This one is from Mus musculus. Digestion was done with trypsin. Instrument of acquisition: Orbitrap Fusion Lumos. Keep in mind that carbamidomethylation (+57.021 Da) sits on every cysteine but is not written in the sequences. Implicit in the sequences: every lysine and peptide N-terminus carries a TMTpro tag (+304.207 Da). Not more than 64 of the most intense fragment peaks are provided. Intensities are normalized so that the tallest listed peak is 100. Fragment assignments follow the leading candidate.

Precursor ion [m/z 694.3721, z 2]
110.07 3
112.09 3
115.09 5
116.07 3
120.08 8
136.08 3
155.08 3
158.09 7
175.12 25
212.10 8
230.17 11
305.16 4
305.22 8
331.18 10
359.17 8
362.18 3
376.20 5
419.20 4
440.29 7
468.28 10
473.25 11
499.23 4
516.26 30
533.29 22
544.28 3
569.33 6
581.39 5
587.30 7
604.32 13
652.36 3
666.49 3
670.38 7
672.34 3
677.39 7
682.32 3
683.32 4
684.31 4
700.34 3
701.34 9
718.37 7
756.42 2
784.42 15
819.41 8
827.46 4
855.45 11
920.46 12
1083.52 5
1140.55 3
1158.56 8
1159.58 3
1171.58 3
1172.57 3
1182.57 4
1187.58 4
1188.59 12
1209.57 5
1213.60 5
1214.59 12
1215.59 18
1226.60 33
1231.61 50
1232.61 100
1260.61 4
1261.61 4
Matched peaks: y1 (175.12), y5 (533.29), y6 (604.32), y7 (718.37), y8 (819.41), y9 (920.46), b1 (468.28), b2 (569.33), b3 (670.38), b4 (784.42), b5 (855.45), y1-NH3 (158.09), y2-NH3 (305.16), y3-NH3 (362.18), y4-NH3 (419.20), y5-NH3 (516.26), y6-NH3 (587.30), y7-NH3 (701.34), b3-H2O (652.36), a1 (440.29), a4 (756.42), a5 (827.46), int(PGG) (212.10), int(PGGF) (359.17), imm. R-NH3 (112.09), imm. F (120.08), imm. Y (136.08), whole tag (305.22)
Proposed peptide: YTTNAPGGFR (very high)
Precursor error: +5.8 ppm
Explained intensity: 41%
Protein's organism: Mus musculus
Neutral mass: 1386.730 Da